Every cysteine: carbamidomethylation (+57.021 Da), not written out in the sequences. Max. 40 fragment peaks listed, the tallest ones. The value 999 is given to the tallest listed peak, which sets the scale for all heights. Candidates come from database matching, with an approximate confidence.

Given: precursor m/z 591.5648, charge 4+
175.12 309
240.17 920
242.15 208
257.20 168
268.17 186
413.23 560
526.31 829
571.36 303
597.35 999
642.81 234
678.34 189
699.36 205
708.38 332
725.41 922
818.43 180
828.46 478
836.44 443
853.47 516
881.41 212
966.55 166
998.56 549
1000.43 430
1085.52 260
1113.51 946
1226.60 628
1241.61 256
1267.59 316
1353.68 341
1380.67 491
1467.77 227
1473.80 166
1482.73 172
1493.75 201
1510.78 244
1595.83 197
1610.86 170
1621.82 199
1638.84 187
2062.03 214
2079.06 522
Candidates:
- K(+43.01)LGYTFHHQELLQQALTHR (prob. 70%)
- (+43.01)-KLGYTFHHQELLQQALTHR (prob. 15%)
Observed mass: 2362.230 Da
Assignments, taking the likeliest candidate: 175.12 [y1], 242.15 [int(LQ)], 257.20 [a2], 268.17 [b2-NH3], 413.23 [y3], 526.31 [y4], 597.35 [y5], 642.81 [b10²⁺], 708.38 [y6-NH3], 725.41 [y6], 836.44 [y7-NH3], 853.47 [y7], 966.55 [y8], 1267.59 [b10-NH3], 1380.67 [b11-NH3], 1473.80 [y12], 1493.75 [b12-NH3], 1510.78 [b12], 1610.86 [y13], 1621.82 [b13-NH3], 1638.84 [b13], 2062.03 [y17-NH3], 2079.06 [y17]

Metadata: Source organism: Enterobacter cloacae. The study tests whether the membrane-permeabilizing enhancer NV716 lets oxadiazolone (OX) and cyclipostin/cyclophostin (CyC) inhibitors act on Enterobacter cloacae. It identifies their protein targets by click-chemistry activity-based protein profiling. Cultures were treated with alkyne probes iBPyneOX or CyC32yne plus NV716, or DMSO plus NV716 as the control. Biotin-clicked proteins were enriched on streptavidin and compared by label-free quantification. The sample: strain: ATCC 23355; material: cell lysate; extract: streptavidin enrichment of click-labelled proteins. The digestion used trypsin. The instrument in this experiment was Q Exactive Plus. Charge deconvolution was applied to those fragments whose charge was readable.